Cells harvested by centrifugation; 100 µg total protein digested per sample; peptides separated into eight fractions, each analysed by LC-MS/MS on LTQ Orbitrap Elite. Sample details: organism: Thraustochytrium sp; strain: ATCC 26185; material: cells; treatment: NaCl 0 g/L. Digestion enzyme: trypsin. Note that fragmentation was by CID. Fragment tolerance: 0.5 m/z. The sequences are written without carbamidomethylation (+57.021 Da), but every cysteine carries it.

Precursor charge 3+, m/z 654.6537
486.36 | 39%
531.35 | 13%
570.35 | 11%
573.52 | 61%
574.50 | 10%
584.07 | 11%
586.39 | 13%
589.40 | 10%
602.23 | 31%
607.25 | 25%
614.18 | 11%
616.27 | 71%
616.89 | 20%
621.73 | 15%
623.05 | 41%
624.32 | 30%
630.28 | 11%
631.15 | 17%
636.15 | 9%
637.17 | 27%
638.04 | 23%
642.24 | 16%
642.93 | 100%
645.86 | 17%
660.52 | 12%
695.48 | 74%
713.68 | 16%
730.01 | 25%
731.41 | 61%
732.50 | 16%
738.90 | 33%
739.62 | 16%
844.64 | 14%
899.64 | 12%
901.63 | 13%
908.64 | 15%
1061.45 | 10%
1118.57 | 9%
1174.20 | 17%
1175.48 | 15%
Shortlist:
* AKVEAMCEAAGLASSPNGAK, probability 0.99
Formula: C80H136N24O29S2 | Calculated monoisotopic mass: 1960.9346 Da | Explained intensity: 61% | Backbone bonds with an ion: 9 of 19 | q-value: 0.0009 | Measured neutral mass: 1960.939 Da
Ion assignments:
486.36,y5
573.52,y6
660.52,y7
731.41,y8
901.63,y10
631.15,y19+++
630.28,b6
1061.45,b10
531.35,b10++
1118.57,b11
616.27,b12++
695.48,b14++
738.90,b15++
908.64,b19++
642.93,b13-H2O++
730.01,b15-H2O++
899.64,b19-H2O++
844.64,y9 or b17++
574.50,y6 13C